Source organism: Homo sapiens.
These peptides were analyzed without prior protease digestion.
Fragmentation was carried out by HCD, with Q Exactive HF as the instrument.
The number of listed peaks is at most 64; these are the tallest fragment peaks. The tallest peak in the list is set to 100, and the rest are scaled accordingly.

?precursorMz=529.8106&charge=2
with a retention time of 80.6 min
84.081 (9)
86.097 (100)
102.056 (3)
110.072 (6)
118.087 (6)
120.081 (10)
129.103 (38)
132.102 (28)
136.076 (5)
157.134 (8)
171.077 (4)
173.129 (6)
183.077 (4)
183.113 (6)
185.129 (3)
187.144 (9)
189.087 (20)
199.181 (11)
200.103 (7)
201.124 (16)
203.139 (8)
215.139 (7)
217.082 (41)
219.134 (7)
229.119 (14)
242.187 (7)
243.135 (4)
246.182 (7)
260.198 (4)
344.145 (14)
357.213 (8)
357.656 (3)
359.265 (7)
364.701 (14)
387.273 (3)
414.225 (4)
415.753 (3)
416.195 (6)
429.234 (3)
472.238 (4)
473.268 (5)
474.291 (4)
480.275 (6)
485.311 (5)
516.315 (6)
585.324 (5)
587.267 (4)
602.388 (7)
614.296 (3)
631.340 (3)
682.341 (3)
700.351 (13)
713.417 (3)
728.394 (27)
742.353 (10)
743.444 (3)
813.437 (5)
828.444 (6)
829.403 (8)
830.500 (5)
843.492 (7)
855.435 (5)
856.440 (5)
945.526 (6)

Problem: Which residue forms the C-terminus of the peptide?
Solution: Valine [V].

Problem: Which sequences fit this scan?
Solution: LDDIKDLKV (confidence 0.99)

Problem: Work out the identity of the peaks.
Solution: 118.087: y1; 246.182: y2; 359.265: y3; 474.291: y4; 602.388: y5; 830.500: y7; 415.753: y7²⁺; 945.526: y8; 473.268: y8²⁺; 229.119: b2; 344.145: b3; 585.324: b5; 700.351: b6; 813.437: b7; 682.341: b6-H2O; 201.124: a2; 357.213: int(DIK); 472.238: int(DDIK); 485.311: int(KDLK); 84.081: Imm-K-NH3; 86.097: Imm-L/I

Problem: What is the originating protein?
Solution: Helicase MOV-10 (MOV10, Q9HCE1), residues 854 to 862.

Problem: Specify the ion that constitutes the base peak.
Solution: The peak at m/z 86.097 is the ion Imm-L/I, which here means the immonium ion of leucine or isoleucine.

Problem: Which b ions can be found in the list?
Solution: b2, b3, b5, b6 and b7.